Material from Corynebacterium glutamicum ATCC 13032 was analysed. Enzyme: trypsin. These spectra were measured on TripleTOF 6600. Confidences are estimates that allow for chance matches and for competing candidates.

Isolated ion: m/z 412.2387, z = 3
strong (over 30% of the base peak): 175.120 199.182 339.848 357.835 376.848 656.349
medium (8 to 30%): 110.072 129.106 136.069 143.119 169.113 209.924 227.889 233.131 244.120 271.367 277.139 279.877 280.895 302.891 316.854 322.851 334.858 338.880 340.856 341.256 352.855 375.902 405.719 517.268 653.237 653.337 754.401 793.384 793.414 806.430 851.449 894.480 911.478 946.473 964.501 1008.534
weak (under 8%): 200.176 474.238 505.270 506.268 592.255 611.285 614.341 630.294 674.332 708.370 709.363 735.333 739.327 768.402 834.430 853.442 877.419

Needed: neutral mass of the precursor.
Neutral mass: 1233.694 Da; formula: (m/z − 1.00728) × 3.

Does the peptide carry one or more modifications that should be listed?
No.

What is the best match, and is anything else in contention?
1. LIPTHRENVR	99%

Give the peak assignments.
{"175.12": "y1", "517.27": "y4", "405.72": "y6++", "911.48": "y7", "1008.53": "y8", "656.35": "y5-NH3", "793.41": "y6-NH3", "199.18": "a2", "110.07": "H immonium"}

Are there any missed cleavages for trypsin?
1, after R6.

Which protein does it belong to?
Transcriptional regulators (Cgl0121, Q8NU28), residues 352 to 361.

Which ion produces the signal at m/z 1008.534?
The signal at m/z 1008.534 corresponds to y8, namely the last 8 residues (PTHRENVR), charge 1+.